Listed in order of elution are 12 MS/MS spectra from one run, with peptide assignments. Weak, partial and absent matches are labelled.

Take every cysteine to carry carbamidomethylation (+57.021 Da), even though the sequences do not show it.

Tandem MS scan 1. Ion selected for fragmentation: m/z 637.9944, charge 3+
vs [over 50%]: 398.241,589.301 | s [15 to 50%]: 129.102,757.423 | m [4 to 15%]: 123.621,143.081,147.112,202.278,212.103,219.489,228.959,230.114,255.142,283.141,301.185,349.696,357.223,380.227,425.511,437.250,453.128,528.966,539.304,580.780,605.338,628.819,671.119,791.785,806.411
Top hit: AASAPAKGT[Phospho]PGKGATPAPPGK (confidence 80%); else AASAPAKGTPGKGAT[Phospho]PAPPGK (confidence 5%)
Same sequence; the site is what is uncertain.
From protein: Treacle protein (TCOF1, Q13428) | Position in protein: 302-322 | Species: Homo sapiens
Fragment ions (top candidate): 398.241 (y4); 129.102 (y1-H2O); 539.304 (y12²⁺); 230.114 (b3); 806.411 (b18²⁺); 212.103 (b3-H2O); 301.185 (y3); 143.081 (b2); 147.112 (y1); 605.338 (precursor-H3PO4³⁺); 380.227 (y4-H2O); 283.141 (b4-H2O)

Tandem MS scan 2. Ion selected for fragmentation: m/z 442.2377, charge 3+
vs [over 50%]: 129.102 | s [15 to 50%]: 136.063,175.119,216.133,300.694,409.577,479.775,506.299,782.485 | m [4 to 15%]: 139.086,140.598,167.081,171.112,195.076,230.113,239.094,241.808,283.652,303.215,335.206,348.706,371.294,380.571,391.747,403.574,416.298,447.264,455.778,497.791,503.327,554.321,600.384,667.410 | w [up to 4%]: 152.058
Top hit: SKTQLS[Phospho]PSIKR (confidence 99%)
PTMs: phosphorylation on S6 | Elemental formula: C53H98N17O20P | Error: +0.1 ppm | From protein: Biorientation of chromosomes in cell division protein 1-like 1 (BOD1L1, Q8NFC6) | Position in protein: 3014-3024 | Species: Homo sapiens
Fragment ions: 782.485 (y7-H3PO4); 175.119 (y1); 506.299 (y9-H3PO4²⁺); 409.577 (precursor-H3PO4³⁺); 216.133 (b2); 300.694 (y5²⁺); 503.327 (y4); 600.384 (y5); 391.747 (y7-H3PO4²⁺); 335.206 (y6-H3PO4²⁺); 230.113 (internal TQ); 416.298 (y3); 455.778 (y8-H3PO4²⁺); 303.215 (y2)

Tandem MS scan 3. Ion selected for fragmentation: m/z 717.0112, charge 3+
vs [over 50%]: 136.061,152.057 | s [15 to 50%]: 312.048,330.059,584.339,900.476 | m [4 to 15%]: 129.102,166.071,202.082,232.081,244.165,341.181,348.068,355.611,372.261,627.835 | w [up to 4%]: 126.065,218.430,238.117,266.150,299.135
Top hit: NSSS[Phospho]PVAATPASVNTTPDKPK (confidence 45%); else NSSSPVAAT[Phospho]PASVNTTPDKPK (confidence 30%); else NSS[Phospho]SPVAATPASVNTTPDKPK (confidence 10%)
Same sequence; the site is what is uncertain.
From protein: Transcription factor HES-1 (HES1, Q14469) | Position in protein: 9-29 | Species: Homo sapiens
Fragment ions (top candidate): 900.476 (y8); 584.339 (y5); 627.835 (y12²⁺); 244.165 (y2); 202.082 (b2); 341.181 (internal PDK); 372.261 (y3); 129.102 (y1-H2O)

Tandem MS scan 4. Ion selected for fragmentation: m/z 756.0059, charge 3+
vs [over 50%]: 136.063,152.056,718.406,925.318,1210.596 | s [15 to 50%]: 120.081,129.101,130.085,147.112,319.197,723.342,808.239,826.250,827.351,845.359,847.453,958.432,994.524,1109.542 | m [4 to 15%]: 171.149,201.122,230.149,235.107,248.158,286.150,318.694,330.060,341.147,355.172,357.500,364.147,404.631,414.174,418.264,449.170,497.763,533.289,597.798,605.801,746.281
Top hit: RES[Phospho]CGSSVLTDFEGKDVATK (confidence 75%); else RESCGS[Phospho]SVLTDFEGKDVATK (confidence 20%); else RESCGSS[Phospho]VLTDFEGKDVATK (confidence 5%)
Same sequence; the site is what is uncertain.
From protein: Zinc finger protein 185 (ZNF185, O15231) | Position in protein: 463-482 | Species: Homo sapiens
Fragment ions (top candidate): 925.318 (b8-H2O); 1210.596 (y11); 718.406 (y7); 1109.542 (y10); 129.101 (y1-H2O); 120.081 (immonium F); 826.250 (b7-H2O); 845.359 (b8-H3PO4); 723.342 (precursor-H3PO4³⁺); 847.453 (y8); 994.524 (y9); 958.432 (b9-H3PO4); 319.197 (y3); 147.112 (y1); 130.085 (y1-NH3); 533.289 (y5); 355.172 (b3-H3PO4); 497.763 (y9²⁺); 248.158 (y2); 746.281 (b7-H3PO4); 418.264 (y4); 605.801 (y11²⁺); 286.150 (b2); 201.122 (y4-NH3²⁺); 230.149 (y2-H2O); 364.147 (internal TDF)

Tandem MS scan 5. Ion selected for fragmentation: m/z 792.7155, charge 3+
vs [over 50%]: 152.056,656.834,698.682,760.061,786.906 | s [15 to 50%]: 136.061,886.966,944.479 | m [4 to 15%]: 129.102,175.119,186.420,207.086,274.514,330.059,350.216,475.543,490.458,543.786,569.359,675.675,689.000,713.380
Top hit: ALS[Phospho]HDSIFIPESGQDATRPVR (confidence 90%)
PTMs: phosphorylation on S3 | Elemental formula: C99H159N30O36P | Error: -1.0 ppm | From protein: CRACD-like protein (CRACDL, Q6NV74) | Position in protein: 90-110 | Species: Homo sapiens
Fragment ions: 760.061 (precursor-H3PO4³⁺); 786.906 (y14²⁺); 656.834 (y12²⁺); 886.966 (y16²⁺); 944.479 (y17²⁺); 543.786 (y10²⁺); 713.380 (y13²⁺); 675.675 (y18³⁺); 350.216 (y6²⁺); 175.119 (y1)

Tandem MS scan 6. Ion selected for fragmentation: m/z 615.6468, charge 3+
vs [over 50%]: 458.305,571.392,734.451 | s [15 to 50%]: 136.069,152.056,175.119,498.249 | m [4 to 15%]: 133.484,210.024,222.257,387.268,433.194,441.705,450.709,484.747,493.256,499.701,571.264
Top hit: KRTS[Phospho]SEDNLYLAVLR (confidence 35%); else KRTSS[Phospho]EDNLYLAVLR (confidence 35%); else KRT[Phospho]SSEDNLYLAVLR (confidence 20%)
Same sequence; the site is what is uncertain.
From protein: Isoform 4 of Plectin (PLEC, Q15149-4) | Position in protein: 17-31 | Species: Homo sapiens
Fragment ions (top candidate): 571.392 (y5); 734.451 (y6); 458.305 (y4); 175.119 (y1); 387.268 (y3); 499.701 (b8²⁺); 450.709 (b8-H3PO4²⁺)

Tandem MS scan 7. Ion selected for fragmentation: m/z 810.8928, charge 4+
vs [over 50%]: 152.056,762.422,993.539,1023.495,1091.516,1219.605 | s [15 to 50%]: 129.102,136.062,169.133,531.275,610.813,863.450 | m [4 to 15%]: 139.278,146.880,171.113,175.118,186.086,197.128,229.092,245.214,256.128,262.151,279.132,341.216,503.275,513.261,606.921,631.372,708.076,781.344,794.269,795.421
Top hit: KVS[Phospho]GTLDTPEKTVDSQGPTPVCTPTFLER (confidence 25%); else KVSGT[Phospho]LDTPEKTVDSQGPTPVCTPTFLER (confidence 15%); else KVSGTLDT[Phospho]PEKTVDSQGPTPVCTPTFLER (confidence 15%)
Same sequence; the site is what is uncertain.
Fragment ions (top candidate): 1023.495 (y8); 762.422 (y6); 1219.605 (y10); 863.450 (y7); 781.344 (b7); 256.128 (internal GPT); 175.118 (y1)

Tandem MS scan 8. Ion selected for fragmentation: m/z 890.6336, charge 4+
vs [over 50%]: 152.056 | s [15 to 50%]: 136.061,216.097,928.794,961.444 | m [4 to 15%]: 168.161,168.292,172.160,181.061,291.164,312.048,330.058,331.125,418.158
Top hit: SQDSYPVS[Phospho]PRPFSSPSMS[Phospho]PSHGMNIHNLASGK (confidence 10%); else SQDSYPVSPRPFSS[Phospho]PSMS[Phospho]PSHGMNIHNLASGK (confidence 10%); else SQDSYPVS[Phospho]PRPFSS[Phospho]PSMSPSHGMNIHNLASGK (confidence 10%)
Same sequence; the site is what is uncertain.
Fragment ions (top candidate): 216.097 (b2); 331.125 (b3); 418.158 (b4); 291.164 (y3)

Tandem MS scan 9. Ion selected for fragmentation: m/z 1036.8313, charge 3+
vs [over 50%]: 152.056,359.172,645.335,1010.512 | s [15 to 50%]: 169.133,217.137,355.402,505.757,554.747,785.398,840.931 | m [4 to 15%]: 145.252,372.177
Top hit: IMNMIEEIKTPASTPVSGTPQAS[Phospho]PMIER (confidence 60%)
Fragment ions: 1010.512 (y9-H3PO4); 645.335 (y5); 359.172 (b3); 554.747 (y9²⁺); 217.137 (a2); 785.398 (y7-H3PO4); 505.757 (y9-H3PO4²⁺); 372.177 (internal IEE)

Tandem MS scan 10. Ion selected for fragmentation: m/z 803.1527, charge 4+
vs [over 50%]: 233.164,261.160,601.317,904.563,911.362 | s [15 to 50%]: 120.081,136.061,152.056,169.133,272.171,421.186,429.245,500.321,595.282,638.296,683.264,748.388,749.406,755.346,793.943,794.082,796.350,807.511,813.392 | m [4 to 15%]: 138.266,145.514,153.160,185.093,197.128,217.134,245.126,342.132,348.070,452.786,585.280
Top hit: LFAPVPFPSGSTEDVS[Phospho]PSGPQQPPPLPQKK (confidence 30%); else LFAPVPFPSGSTEDVSPS[Phospho]GPQQPPPLPQKK (confidence 10%); else LFAPVPFPS[Phospho]GSTEDVSPSGPQQPPPLPQKK (confidence 5%); else LFAPVPFPSGS[Phospho]TEDVSPSGPQQPPPLPQKK (confidence 5%)
Same sequence; the site is what is uncertain.
Fragment ions (top candidate): 233.164 (a2); 904.563 (y8); 261.160 (b2); 120.081 (immonium F); 807.511 (y7); 595.282 (internal PSGPQQ); 813.392 (y23³⁺); 500.321 (y4); 452.786 (y8²⁺)

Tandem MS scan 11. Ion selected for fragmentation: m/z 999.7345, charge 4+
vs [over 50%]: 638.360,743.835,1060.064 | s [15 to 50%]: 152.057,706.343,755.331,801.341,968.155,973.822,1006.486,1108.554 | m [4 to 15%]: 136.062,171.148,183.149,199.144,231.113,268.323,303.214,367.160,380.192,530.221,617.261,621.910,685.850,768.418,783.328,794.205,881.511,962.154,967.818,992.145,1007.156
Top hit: VVLGDGVQLPPGDYSTT[Phospho]PGGTLFSTT[Phospho]PGGTRIIYDRK (confidence 15%); else VVLGDGVQLPPGDYS[Phospho]TTPGGTLFSTT[Phospho]PGGTRIIYDRK (confidence 10%); else VVLGDGVQLPPGDYSTT[Phospho]PGGTLFS[Phospho]TTPGGTRIIYDRK (confidence 5%)
Same sequence; the site is what is uncertain.
Fragment ions (top candidate): 638.360 (y11²⁺); 1060.064 (y20-H3PO4²⁺); 881.511 (b9); 303.214 (y2); 367.160 (internal PPGD); 768.418 (b8); 171.148 (a2); 199.144 (b2); 530.221 (internal PPGDY)

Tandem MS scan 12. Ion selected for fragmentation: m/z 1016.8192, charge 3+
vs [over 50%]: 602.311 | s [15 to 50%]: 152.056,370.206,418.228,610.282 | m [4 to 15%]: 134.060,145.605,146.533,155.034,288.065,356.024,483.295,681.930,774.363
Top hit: EGLEQALPSGKPSS[Phospho]PVELDLFGDPSPSSK (confidence 40%); else EGLEQALPS[Phospho]GKPSSPVELDLFGDPSPSSK (confidence 10%); else EGLEQALPSGKPS[Phospho]SPVELDLFGDPSPSSK (confidence 10%)
Same sequence; the site is what is uncertain.
Fragment ions (top candidate): 602.311 (y6); 418.228 (y4); 610.282 (b6-H2O); 370.206 (internal PSGK); 774.363 (y8)

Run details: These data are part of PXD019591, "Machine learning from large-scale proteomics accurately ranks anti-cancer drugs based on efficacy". organism=Homo sapiens. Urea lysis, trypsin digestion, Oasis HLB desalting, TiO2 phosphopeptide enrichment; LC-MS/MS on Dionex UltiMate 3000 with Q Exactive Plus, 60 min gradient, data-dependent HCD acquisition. Sample conditions: material: cancer cell line. enzyme=trypsin. Spectra from Q Exactive Plus.